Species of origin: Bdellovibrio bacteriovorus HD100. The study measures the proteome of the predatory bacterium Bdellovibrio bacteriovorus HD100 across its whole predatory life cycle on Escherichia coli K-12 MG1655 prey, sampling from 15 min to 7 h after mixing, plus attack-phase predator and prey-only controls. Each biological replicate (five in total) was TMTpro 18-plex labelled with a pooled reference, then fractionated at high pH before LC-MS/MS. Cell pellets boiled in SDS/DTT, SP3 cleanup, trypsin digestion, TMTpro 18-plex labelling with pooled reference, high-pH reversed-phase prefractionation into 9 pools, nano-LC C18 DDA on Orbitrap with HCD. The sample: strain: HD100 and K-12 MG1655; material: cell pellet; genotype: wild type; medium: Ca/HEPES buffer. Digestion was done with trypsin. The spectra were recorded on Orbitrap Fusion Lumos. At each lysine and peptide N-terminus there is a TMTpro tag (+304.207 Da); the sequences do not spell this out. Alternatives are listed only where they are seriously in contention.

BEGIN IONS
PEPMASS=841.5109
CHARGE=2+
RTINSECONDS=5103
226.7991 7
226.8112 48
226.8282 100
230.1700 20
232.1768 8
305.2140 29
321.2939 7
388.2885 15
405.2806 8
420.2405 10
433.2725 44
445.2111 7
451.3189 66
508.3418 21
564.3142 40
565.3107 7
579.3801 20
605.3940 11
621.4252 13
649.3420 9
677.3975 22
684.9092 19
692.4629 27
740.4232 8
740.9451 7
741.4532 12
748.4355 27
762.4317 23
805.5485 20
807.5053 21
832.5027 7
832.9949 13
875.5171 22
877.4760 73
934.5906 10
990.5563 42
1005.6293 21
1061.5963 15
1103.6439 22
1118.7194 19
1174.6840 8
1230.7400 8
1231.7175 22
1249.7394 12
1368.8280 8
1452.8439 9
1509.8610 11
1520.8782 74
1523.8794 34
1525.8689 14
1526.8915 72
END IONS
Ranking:
#1 QMLAEILQK	99%
Formula: C63[13C]14H134N14[15N]4O20S
Monoisotopic mass: 1681.0094 Da
Intensity explained: 46%
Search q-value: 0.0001
Protein match: ABC transporter, ATP-binding protein (Bd3566, Q6MHH8)
Residues: 222-230
Observed mass: 1681.007 Da
Labelled peaks:
451.3189	y1+
579.3801	y2+
692.4629	y3+
805.5485	y4+
934.5906	y5+
1005.6293	y6+
1118.7194	y7+
1249.7394	y8+
433.2725	b1+
564.3142	b2+
677.3975	b3+
748.4355	b4+
877.4760	b5+
990.5563	b6+
1103.6439	b7+
1231.7175	b8+
405.2806	a1+
832.5027	prec-H2O++
832.9949	prec-NH3++
445.2111	internal MLAE
305.2140	whole tag